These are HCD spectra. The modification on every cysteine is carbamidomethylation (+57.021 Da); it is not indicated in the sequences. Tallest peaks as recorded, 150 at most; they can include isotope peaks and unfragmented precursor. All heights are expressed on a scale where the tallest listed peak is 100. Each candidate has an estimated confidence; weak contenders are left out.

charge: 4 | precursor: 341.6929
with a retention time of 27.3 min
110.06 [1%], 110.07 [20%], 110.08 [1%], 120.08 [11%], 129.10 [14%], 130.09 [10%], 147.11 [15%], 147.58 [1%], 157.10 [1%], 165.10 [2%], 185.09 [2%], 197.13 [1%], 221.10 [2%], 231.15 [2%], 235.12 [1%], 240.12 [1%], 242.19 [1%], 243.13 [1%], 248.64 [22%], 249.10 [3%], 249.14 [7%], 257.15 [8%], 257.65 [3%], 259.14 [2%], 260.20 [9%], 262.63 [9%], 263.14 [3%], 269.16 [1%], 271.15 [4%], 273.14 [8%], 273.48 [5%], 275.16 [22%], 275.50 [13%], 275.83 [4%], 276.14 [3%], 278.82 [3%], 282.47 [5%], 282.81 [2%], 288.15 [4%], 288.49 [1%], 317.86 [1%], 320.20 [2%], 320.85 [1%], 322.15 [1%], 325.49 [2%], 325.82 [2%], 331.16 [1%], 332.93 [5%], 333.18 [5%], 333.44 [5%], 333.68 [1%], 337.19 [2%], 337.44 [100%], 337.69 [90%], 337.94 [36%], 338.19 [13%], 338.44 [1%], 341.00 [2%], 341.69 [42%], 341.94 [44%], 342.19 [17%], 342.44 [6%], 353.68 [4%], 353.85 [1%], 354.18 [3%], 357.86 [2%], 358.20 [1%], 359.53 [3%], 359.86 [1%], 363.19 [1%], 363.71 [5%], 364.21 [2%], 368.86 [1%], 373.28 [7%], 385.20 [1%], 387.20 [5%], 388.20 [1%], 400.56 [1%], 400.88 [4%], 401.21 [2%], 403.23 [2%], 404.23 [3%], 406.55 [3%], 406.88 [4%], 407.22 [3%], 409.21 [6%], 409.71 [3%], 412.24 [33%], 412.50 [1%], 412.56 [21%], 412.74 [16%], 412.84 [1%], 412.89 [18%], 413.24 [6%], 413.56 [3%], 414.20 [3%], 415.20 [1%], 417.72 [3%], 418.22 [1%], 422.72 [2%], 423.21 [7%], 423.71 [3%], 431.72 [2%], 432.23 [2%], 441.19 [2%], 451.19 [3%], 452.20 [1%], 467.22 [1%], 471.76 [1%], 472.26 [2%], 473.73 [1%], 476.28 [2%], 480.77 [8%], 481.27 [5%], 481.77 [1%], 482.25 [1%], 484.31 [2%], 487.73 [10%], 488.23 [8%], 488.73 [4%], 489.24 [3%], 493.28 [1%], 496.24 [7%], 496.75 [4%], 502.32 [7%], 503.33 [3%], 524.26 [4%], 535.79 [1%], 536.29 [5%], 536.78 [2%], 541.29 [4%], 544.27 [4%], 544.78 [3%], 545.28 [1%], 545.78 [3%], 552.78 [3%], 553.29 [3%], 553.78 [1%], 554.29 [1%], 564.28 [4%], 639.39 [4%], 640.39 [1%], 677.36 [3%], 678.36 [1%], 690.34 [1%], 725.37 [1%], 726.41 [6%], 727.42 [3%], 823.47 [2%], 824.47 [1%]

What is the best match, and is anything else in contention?
KFQHPSHELLK
Conf.: 99%

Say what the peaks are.
110.07: imm H, 120.08: imm F, 129.10: y1-H2O+, 130.09: y1-NH3+, 147.11: y1+, 157.10: int(PS-CO), 185.09: int(PS), 235.12: int(HP), 242.19: y2-H2O+, 243.13: int(EL), 259.14: b2-NH3+, 260.20: y2+, 262.63: b4-NH3++, 263.14: b4-NH3++ iso1, 271.15: b4++, 275.16: y7+++, 275.50: y7+++ iso1, 275.83: y7+++ iso2, 276.14: int(FQ), 288.15: b7+++, 288.49: b7+++ iso1, 320.20: y5++, 320.85: y8+++, 322.15: int(HPS), 331.16: b8+++, 337.19: precursor-H2O++++, 337.44: precursor-NH3++++, 337.69: precursor-NH3++++ iso1, 337.94: precursor-NH3++++ iso2, 338.19: precursor-NH3++++ iso3, 341.69: precursor++++, 341.94: precursor++++ iso1, 342.19: precursor++++ iso2, 342.44: precursor++++ iso3, 354.18: b6-H2O++, 363.71: y6++, 364.21: y6++ iso1, 368.86: b9+++, 373.28: y3+, 387.20: b3-NH3+, 388.20: b3-NH3+ iso1, 403.23: y7-H2O++, 404.23: b3+, 406.55: b10+++, 406.88: b10+++ iso1, 407.22: b10+++ iso2, 412.24: y7++, 412.56: y10+++, 412.74: y7++ iso1, 412.89: y10+++ iso1, 413.24: y7++ iso2, 422.72: b7-H2O++, 423.21: b7-NH3++, 423.71: b7-NH3++ iso1, 431.72: b7++, 451.19: int(PSHE), 467.22: int(SHEL), 471.76: y8-H2O++, 480.77: y8++, 481.27: y8++ iso1, 481.77: y8++ iso2, 484.31: y4-H2O+, 487.73: b8-NH3++, 488.23: b8-NH3++ iso1, 488.73: b8-NH3++ iso2, 489.24: b8-NH3++ iso3, 493.28: int(HELL), 496.24: b8++, 496.75: b8++ iso1, 502.32: y4+, 503.33: y4+ iso1, 524.26: b4-NH3+, 535.79: y9-H2O++, 536.29: y9-NH3++, 536.78: y9-NH3++ iso1, 541.29: b4+, 544.27: b9-NH3++, 552.78: b9++, 553.29: b9++ iso1, 553.78: b9++ iso2, 554.29: b9++ iso3, 564.28: int(PSHEL), 639.39: y5+, 640.39: y5+ iso1, 677.36: int(PSHELL), 678.36: int(PSHELL) iso1, 725.37: b6+, 726.41: y6+, 727.42: y6+ iso1, 823.47: y7+, 824.47: y7+ iso1

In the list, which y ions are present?
y1, y2, y3, y4, y5, y6, y7, y8 and y10.

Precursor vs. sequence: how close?
We calculate m/z 341.6925, so the error is +1.2 ppm.

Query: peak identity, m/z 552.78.
m/z 552.78 corresponds to b9++, i.e. the first 9 residues (KFQHPSHEL), charge 2+.